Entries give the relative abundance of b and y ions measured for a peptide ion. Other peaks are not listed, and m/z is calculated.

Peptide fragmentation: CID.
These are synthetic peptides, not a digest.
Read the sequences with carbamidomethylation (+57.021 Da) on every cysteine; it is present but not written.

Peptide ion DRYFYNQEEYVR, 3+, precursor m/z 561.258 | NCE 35
494.220	10000 = b7(2+)
695.336	9824 = y5
437.251	6260 = y3
745.330	5527 = b5
566.293	4688 = y4
623.262	4060 = b9(2+)
582.267	3159 = b4
754.328	2712 = b11(2+)
412.201	2500 = y6(2+)
430.190	2438 = b6(2+)
704.794	2400 = b10(2+)
550.754	2358 = y8(2+)
469.222	2306 = y7(2+)
823.394	1759 = y6
859.373	1758 = b6
705.820	1434 = y10(2+)
274.187	1420 = y2
624.288	1396 = y9(2+)
175.119	1310 = y1
373.169	1289 = b5(2+)
348.172	805 = y5(2+)
987.432	731 = b7
937.437	594 = y7
272.135	577 = b2
435.199	538 = b3
283.650	455 = y4(2+)
1116.474	139 = b8
1100.501	126 = y8
219.129	105 = y3(2+)
783.870	61 = y11(2+)
291.637	50 = b4(2+)
1245.517	43 = b9
218.103	9 = b3(2+)
1408.580	8 = b10

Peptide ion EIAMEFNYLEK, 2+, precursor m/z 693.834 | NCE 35
942.457	10000 = y7
813.414	9473 = y6
666.346	4849 = y5
1144.534	4636 = y9
572.771	2920 = y9(2+)
1073.497	2871 = y8
537.252	2045 = y8(2+)
314.171	1616 = b3
552.303	1432 = y4
574.254	1171 = b5
629.313	912 = y10(2+)
389.239	866 = y3
243.134	845 = b2
1111.513	710 = b9
1240.555	596 = b10
276.155	555 = y2
721.323	424 = b6
998.429	423 = b8
445.212	382 = b4
835.365	225 = b7
407.211	197 = y6(2+)
1257.618	74 = y10

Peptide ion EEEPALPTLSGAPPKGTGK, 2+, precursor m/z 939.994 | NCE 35
1210.679	10000 = y13
875.473	5186 = y18(2+)
899.495	4377 = y10
746.430	3616 = y16(2+)
684.404	3491 = y7
669.309	2455 = b6
867.409	1639 = b8
810.951	1625 = y17(2+)
1195.584	1384 = b12
605.843	1044 = y13(2+)
838.430	988 = b17(2+)
1323.763	982 = y14
755.441	937 = y8
812.462	839 = y9
662.385	779 = y14(2+)
1113.626	777 = y12
1012.579	696 = y11
759.396	589 = b15(2+)
787.907	585 = b16(2+)
587.351	567 = y6
1491.853	449 = y16
766.362	414 = b7
556.225	392 = b5
362.203	355 = y4
388.135	340 = b3
1292.637	339 = b13
1124.547	324 = b11
980.494	323 = b9
485.188	294 = b4
1067.526	293 = b10
557.317	282 = y12(2+)
1389.690	211 = b14
490.298	161 = y5
1675.854	108 = b17
450.251	100 = y10(2+)
1749.938	62 = y18
1574.806	55 = b16
1620.896	52 = y17

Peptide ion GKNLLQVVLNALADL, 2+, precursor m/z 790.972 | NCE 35
725.425	10000 = b14(2+)
852.530	9199 = b8
753.462	7603 = b7
965.614	6362 = b9
729.414	5547 = y7
667.911	4246 = b13(2+)
1263.778	3110 = b12
828.483	3032 = y8
654.393	2991 = b6
1079.657	2974 = b10
1055.609	2737 = y10
1150.694	2646 = b11
616.330	2494 = y6
526.335	2411 = b5
632.393	2263 = b12(2+)
762.461	2135 = y14(2+)
927.551	1759 = y9
575.851	1381 = b11(2+)
431.250	1073 = y4
502.287	793 = y5
1168.694	726 = y11
413.251	582 = b4
483.311	559 = b9(2+)
318.166	548 = y3
1334.815	452 = b13
300.167	451 = b3
247.129	420 = y2
540.332	285 = b10(2+)
1395.821	158 = y13
377.235	101 = b7(2+)

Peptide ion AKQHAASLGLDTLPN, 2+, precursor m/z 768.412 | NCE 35
1306.711	10000 = b13
653.859	7412 = b13(2+)
230.114	2361 = y2
702.386	1610 = b14(2+)
807.447	1508 = b8
1092.580	1492 = b11
977.553	1222 = b10
607.331	1188 = b6
694.363	927 = b7
536.294	794 = b5
929.494	574 = y9
1000.531	505 = y10
668.846	504 = y13(2+)
729.378	461 = y7
1193.627	453 = b12
842.462	433 = y8
597.317	425 = b12(2+)
672.356	425 = y6
465.257	374 = b4
864.469	335 = b9
343.198	330 = y3
1071.568	307 = y11
546.793	264 = b11(2+)
1208.627	262 = y12
489.280	183 = b10(2+)
559.272	179 = y5
444.245	158 = y4
328.198	95 = b3
1336.686	86 = y13
404.227	56 = b8(2+)

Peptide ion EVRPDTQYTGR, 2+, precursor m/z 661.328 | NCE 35
596.807	10000 = y10(2+)
597.299	10000 = b5
725.358	2886 = y6
937.437	1588 = y8
385.219	345 = b3
469.222	295 = y8(2+)
989.469	181 = b8
826.405	170 = b7
1147.538	168 = b10
496.251	156 = y4
547.273	135 = y9(2+)
1090.516	122 = b9
624.310	117 = y5
840.385	82 = y7
333.188	76 = y3
698.347	58 = b6
232.140	32 = y2
482.272	22 = b4
229.118	19 = b2
495.238	13 = b8(2+)
413.706	8 = b7(2+)
1093.538	5 = y9
363.182	4 = y6(2+)
299.153	3 = b5(2+)
1192.607	3 = y10
349.677	1 = b6(2+)

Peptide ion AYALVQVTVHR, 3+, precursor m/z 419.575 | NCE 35
511.809	10000 = y9(2+)
512.294	10000 = y4
476.290	1285 = y8(2+)
235.108	878 = b2
593.341	473 = y10(2+)
306.145	408 = b3
306.185	408 = y5(2+)
611.362	260 = y5
370.214	150 = y6(2+)
411.246	77 = y3
518.297	43 = b5
312.178	43 = y2
256.651	32 = y4(2+)
646.356	27 = b6
739.421	26 = y6
745.424	16 = b7
175.119	15 = y1
541.803	6 = b10(2+)
838.489	4 = y7
846.472	1 = b8

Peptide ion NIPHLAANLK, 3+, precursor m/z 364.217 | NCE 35
228.134	10000 = b2
432.259	2354 = y8(2+)
488.801	2097 = y9(2+)
315.203	662 = y6(2+)
516.314	621 = y5
629.398	567 = y6
445.277	504 = y4
383.732	497 = y7(2+)
462.246	395 = b4
472.769	382 = b9(2+)
416.227	215 = b8(2+)
258.661	193 = y5(2+)
147.113	156 = y1
323.687	149 = b6(2+)
130.602	142 = y2(2+)
374.240	136 = y3
223.142	122 = y4(2+)
231.627	109 = b4(2+)
325.187	92 = b3
260.197	86 = y2
187.624	69 = y3(2+)
717.404	35 = b7
575.330	22 = b5
359.206	19 = b7(2+)
831.447	10 = b8
766.457	7 = y7
646.367	5 = b6
944.531	3 = b9
863.510	3 = y8
288.169	2 = b5(2+)

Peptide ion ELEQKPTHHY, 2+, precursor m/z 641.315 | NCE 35
654.299	10000 = y5
550.778	8516 = b9(2+)
963.489	4548 = b8
319.140	3730 = y2
782.394	3723 = y6
456.199	3445 = y3
576.793	2891 = y9(2+)
910.453	1841 = y7
520.251	1031 = y8(2+)
628.330	703 = b5
500.235	666 = b4
243.134	320 = b2
372.177	281 = b3
1100.548	255 = b9
557.247	159 = y4

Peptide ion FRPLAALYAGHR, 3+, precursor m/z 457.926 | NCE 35
440.236	10000 = y4
369.199	8804 = y3
603.300	8784 = y5
769.472	7305 = b7
656.388	7100 = b6
302.154	4763 = y5(2+)
466.771	3730 = b8(2+)
385.240	3120 = b7(2+)
502.290	2715 = b9(2+)
328.698	2184 = b6(2+)
585.351	2128 = b5
358.696	1952 = y6(2+)
716.384	900 = y6
312.178	885 = y2
932.535	824 = b8
401.230	754 = b3
220.622	637 = y4(2+)
534.801	589 = y10(2+)
293.179	560 = b5(2+)
394.214	538 = y7(2+)
175.119	476 = y1
599.330	393 = b11(2+)
304.177	277 = b2
185.103	276 = y3(2+)
429.733	248 = y8(2+)
530.801	223 = b10(2+)
201.118	195 = b3(2+)
787.421	174 = y7
514.314	145 = b4
1003.572	104 = b9
156.593	92 = y2(2+)
1060.594	49 = b10
858.458	30 = y8
486.275	23 = y9(2+)

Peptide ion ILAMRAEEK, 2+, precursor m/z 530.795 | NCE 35
785.434	10000 = b7
834.414	7759 = y7
914.476	4800 = b8
474.253	4202 = y8(2+)
276.155	3169 = y2
417.711	2261 = y7(2+)
763.377	1351 = y6
227.175	1294 = b2
476.235	1230 = y4
457.742	1100 = b8(2+)
632.336	911 = y5
947.498	721 = y8
656.391	694 = b6
429.253	608 = b4
405.198	576 = y3
298.213	573 = b3
393.221	446 = b7(2+)
585.354	355 = b5
382.192	344 = y6(2+)
293.181	224 = b5(2+)
147.113	17 = y1

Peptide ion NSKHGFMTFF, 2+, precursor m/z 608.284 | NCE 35
525.745	10000 = b9(2+)
802.366	3699 = b7
886.392	3540 = y7
313.155	3538 = y2
903.414	3147 = b8
551.263	2915 = y9(2+)
443.699	2178 = y7(2+)
507.747	1866 = y8(2+)
671.326	1548 = b6
452.211	1292 = b8(2+)
1050.483	1125 = b9
545.243	884 = y4
414.202	870 = y3
524.258	849 = b5
1014.487	807 = y8
401.687	513 = b7(2+)
467.236	444 = b4
330.177	286 = b3
749.333	280 = y6
692.311	237 = y5
202.082	200 = b2
336.167	140 = b6(2+)
1101.519	108 = y9

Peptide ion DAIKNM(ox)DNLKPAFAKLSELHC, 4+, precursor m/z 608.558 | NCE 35
580.292	10000 = b10(2+)
751.728	9541 = b20(3+)
711.359	7061 = y18(3+)
758.350	6807 = y6
645.266	5835 = y5
668.661	5669 = y17(3+)
581.635	5298 = y15(3+)
588.298	5249 = y10(2+)
636.824	5083 = y11(2+)
596.322	5005 = b16(3+)
837.438	3135 = b15(2+)
558.234	2810 = y4
558.628	2810 = b15(3+)
737.872	2605 = b13(2+)
706.042	2593 = b19(3+)
773.390	2301 = b14(2+)
429.191	2262 = y3
700.871	2163 = y12(2+)
552.779	1858 = y9(2+)
316.107	1721 = y2
804.356	1602 = b7
628.819	1393 = b11(2+)
516.245	1373 = b9(2+)
1031.483	1329 = b9
505.278	1289 = y13(3+)
664.337	1273 = b12(2+)
179.048	1261 = y1
542.293	1149 = b5
379.679	1109 = y6(2+)
814.435	1095 = y14(2+)
689.329	990 = b6
625.333	924 = b17(3+)
479.245	830 = y8(2+)
886.445	828 = y7
757.413	823 = y13(2+)
957.482	750 = y8
492.250	748 = b13(3+)
467.583	748 = y12(3+)
630.646	717 = y16(3+)
300.155	675 = b3
918.399	667 = b8
387.197	616 = b10(3+)
424.885	590 = y11(3+)
187.071	525 = b2
459.703	466 = b8(2+)
428.250	464 = b4
1159.578	430 = b10
443.227	342 = b12(3+)
419.548	331 = b11(3+)
871.948	288 = y15(2+)
323.137	235 = y5(2+)
1002.487	229 = y17(2+)
945.466	216 = y16(2+)
1058.559	214 = b19(2+)
345.168	213 = b6(2+)
937.496	212 = b17(2+)
1104.551	212 = y9
296.153	197 = y7(3+)
1272.641	189 = y11
1066.535	176 = y18(2+)
392.534	166 = y10(3+)
215.099	125 = y3(2+)
1175.588	100 = y10
1400.735	27 = y12
1256.630	19 = b11
1327.667	11 = b12
1158.596	8 = y20(2+)
1474.736	6 = b13